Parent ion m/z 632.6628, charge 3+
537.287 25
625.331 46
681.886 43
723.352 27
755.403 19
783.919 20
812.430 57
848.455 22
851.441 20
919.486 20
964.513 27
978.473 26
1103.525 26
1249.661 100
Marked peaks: y10^2 625.33 | y11^2 681.89 | y5 723.35 | y12^2 755.40 | y13^2 783.92 | y14^2 812.43 | y6 851.44 | y7 964.51 | y10 1249.66
Sequences that fit:
1. SNAGGFLGDIIKWNFEK 0.99
Calculated monoisotopic mass: 1894.9577 Da | Explained intensity: 75% | Bonds covered: 8 of 16 | Measured neutral mass: 1894.967 Da | Residues the ladder does not order: S1-A3, G8-I10, W13-K17

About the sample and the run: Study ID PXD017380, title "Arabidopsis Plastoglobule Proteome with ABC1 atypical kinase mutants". Taxon: Arabidopsis thaliana. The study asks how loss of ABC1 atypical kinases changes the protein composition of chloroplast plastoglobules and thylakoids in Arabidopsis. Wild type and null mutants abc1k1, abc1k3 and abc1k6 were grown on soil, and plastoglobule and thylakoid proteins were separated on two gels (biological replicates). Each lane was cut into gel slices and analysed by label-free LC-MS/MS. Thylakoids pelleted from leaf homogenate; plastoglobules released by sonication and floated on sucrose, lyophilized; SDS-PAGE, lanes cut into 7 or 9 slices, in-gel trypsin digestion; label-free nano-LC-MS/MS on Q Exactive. Enzyme: trypsin. The spectra were recorded on Q Exactive.